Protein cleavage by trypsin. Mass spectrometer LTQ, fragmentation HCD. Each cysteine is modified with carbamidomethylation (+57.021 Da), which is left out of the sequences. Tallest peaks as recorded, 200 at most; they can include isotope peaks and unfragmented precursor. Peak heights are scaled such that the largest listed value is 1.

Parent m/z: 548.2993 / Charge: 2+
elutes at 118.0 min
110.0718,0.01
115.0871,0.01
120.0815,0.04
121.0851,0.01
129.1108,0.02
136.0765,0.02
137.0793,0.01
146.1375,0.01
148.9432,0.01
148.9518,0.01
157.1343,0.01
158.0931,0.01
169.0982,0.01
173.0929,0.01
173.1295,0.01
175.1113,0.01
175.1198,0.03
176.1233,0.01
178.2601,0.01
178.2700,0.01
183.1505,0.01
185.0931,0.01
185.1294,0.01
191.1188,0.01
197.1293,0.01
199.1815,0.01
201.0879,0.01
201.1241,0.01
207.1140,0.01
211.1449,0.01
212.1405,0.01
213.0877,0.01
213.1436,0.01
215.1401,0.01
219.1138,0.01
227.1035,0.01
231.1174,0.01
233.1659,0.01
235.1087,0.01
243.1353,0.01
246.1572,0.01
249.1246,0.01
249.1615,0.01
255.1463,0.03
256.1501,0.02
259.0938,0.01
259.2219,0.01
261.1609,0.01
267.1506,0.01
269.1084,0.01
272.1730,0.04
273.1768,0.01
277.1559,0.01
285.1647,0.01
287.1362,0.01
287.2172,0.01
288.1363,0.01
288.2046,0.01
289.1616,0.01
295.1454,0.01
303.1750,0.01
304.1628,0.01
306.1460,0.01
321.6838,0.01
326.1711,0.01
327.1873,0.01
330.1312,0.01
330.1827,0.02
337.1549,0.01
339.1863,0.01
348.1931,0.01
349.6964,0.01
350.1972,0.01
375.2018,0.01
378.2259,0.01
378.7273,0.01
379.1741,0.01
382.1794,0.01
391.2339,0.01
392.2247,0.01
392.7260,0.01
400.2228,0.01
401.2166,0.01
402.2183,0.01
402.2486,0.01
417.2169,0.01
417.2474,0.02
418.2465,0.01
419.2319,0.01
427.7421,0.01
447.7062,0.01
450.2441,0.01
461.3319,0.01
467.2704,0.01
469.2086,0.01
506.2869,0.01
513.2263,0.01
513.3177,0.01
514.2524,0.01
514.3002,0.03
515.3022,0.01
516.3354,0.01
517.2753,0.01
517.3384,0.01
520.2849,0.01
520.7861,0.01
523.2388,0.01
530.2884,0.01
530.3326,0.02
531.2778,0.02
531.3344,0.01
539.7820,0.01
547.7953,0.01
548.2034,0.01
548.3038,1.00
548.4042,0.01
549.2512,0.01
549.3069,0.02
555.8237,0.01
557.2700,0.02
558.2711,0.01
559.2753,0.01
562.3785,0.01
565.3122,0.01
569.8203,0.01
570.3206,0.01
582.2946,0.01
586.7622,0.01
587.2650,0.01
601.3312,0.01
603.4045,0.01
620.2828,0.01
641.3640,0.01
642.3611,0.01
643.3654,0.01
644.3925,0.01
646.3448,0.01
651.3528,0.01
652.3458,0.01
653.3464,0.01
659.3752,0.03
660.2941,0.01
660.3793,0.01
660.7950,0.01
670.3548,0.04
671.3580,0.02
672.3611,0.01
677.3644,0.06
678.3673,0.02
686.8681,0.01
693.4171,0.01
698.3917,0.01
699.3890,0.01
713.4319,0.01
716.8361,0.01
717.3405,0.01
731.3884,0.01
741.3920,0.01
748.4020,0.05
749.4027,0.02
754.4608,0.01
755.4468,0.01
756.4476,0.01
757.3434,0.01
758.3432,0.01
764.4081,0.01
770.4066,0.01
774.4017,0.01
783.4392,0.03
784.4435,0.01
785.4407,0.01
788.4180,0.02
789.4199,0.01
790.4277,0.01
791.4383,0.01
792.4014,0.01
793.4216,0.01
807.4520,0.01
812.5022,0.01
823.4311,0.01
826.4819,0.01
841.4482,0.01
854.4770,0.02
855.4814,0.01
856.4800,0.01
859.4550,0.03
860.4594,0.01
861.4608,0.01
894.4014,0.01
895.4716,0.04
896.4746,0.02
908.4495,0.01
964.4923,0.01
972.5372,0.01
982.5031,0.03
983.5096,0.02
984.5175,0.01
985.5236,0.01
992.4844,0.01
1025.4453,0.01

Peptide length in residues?
It contains 9 residues.

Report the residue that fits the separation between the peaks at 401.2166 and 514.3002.
For a gap of 113.0836, the match is leucine or isoleucine (L/I), with residue mass 113.0841.

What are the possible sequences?
LSFAYIEPR
Confidence: high

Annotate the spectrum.
mz,ion
175.1198,y1
272.1730,y2
401.2166,y3
514.3002,y4
677.3644,y5
339.1863,y5^2+
748.4020,y6
895.4716,y7
982.5031,y8
201.1241,b2
348.1931,b3
419.2319,b4
582.2946,b5
158.0931,y1-NH3
255.1463,y2-NH3
964.4923,y8-H2O
330.1827,b3-H2O
173.1295,a2
391.2339,a4
539.7820,precursor-NH3^2+
191.1188,internal FA-CO
207.1140,internal SF-CO
215.1401,internal IE-CO
219.1138,internal FA
227.1035,internal EP
235.1087,internal SF
243.1353,internal IE
249.1615,internal YI-CO
277.1559,internal YI
288.1363,internal SFA-H2O
306.1460,internal SFA
382.1794,internal FAY
469.2086,internal SFAY
120.0815,immonium F
136.0765,immonium Y
121.0851,immonium F isotope
137.0793,immonium Y isotope
176.1233,y1 isotope
273.1768,y2 isotope
402.2183,y3 isotope
515.3022,y4 isotope
678.3673,y5 isotope
749.4027,y6 isotope
896.4746,y7 isotope
983.5096,y8 isotope
984.5175,y8 2nd isotope
985.5236,y8 3rd isotope
Another precursor seems to contribute: SSRPEILAEEIIER, charge 3, m/z 547.97; its peaks: y2 304.1628, y3 417.2474, y4 530.3326, b5 557.2700, y5 659.3752, b6 670.3548, b7 783.4392, y6 788.4180, b8 854.4770, y7 859.4550, y8 972.5372